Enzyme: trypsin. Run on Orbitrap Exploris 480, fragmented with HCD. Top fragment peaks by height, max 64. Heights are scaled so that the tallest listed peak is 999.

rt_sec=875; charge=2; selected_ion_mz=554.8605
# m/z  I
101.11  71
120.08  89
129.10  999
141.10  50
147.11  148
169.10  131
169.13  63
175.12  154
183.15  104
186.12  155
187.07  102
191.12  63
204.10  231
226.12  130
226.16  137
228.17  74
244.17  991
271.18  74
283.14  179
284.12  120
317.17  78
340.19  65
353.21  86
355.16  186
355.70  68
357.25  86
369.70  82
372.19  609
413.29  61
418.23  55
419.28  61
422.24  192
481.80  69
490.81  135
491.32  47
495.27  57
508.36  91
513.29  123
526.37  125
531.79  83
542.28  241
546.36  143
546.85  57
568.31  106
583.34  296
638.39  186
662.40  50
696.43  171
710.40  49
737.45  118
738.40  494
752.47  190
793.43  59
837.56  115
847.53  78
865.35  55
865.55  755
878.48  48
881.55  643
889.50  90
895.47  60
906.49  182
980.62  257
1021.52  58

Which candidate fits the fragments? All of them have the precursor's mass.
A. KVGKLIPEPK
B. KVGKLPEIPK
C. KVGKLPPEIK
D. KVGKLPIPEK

Result: B, KVGKLPEIPK.

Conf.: confident, 99%
Explained peaks:
  147.11 y1
  244.17 y2
  357.25 y3
  583.34 y5
  696.43 y6
  881.55 y8
  980.62 y9
  490.81 y9^2
  228.17 b2
  413.29 b4
  526.37 b5
  752.47 b7
  865.55 b8
  481.80 b9^2
  129.10 y1-18
  226.16 y2-18
  508.36 b5-18
  101.11 a1
  837.56 a8
  340.19 int LPE